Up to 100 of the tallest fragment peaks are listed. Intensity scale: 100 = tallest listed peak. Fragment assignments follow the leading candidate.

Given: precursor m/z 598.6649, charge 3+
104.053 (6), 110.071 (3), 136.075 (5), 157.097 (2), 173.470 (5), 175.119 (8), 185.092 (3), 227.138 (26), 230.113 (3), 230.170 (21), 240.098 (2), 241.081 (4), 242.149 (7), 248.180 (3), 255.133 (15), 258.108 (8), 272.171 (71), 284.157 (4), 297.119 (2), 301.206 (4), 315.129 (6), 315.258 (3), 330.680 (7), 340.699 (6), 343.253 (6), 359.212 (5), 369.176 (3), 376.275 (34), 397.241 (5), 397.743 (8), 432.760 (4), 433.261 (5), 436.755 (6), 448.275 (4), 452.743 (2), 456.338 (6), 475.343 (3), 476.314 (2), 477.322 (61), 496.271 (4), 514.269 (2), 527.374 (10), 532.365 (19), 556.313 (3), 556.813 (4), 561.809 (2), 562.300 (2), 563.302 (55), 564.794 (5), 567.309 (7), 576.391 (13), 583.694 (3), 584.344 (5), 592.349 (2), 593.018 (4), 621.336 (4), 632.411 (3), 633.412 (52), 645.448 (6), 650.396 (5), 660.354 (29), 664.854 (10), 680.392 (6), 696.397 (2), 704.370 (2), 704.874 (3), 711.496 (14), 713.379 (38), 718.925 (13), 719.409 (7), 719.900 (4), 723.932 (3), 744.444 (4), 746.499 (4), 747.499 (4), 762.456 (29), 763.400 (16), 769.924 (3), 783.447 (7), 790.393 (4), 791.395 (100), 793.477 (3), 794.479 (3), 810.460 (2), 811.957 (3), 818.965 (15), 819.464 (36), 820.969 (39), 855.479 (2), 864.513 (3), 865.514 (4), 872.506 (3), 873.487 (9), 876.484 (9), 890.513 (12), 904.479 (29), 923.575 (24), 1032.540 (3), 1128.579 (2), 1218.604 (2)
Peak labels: immonium M at 104.053, int. GV at 157.097, int. QE-28 at 230.113, tag ion at 230.170, int. QE-18 at 240.098, int. IQ at 242.149, int. QE at 258.108, int. QEG-18 at 297.119, b(1) at 301.206, int. QEG at 315.129, y(1) at 376.275, y(6)-18(2+) at 436.755, b(2) at 448.275, y(2) at 477.322, b(3) at 563.302, y(3) at 576.391, y(4) at 633.412, b(4) at 660.354, y(10)-18(2+) at 664.854, y(5)-18 at 744.444, y(5) at 762.456, a(5) at 763.400, b(5) at 791.395, y(6)-18 at 872.506, y(6)-17 at 873.487, a(6) at 876.484, y(6) at 890.513, b(6) at 904.479, b(7) at 1032.540, b(9) at 1218.604
Ranked matches:
1. [+229.1629]-AFDPMIQEGVTK[+229.1629] (99%)
Error: -3.9 ppm
Explained intensity: 49%
Backbone bonds with an ion: 11 of 11
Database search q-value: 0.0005
Protein's organism: Chaetomium thermophilum
Order not shown by the fragments: none

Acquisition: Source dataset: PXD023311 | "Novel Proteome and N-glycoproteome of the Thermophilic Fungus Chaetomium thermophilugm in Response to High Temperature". The sample is from Thermochaetoides thermophila. Sample conditions: strain: CGMCC 3.17990; material: mycelium; medium: CCM medium; time: 3 days growth; temperature: 30, 50 and 55 °C mixed in one TMT set; fraction: 18. Peptides were produced with trypsin as the protease. Which instrument and fragmentation? Q Exactive Plus and HCD.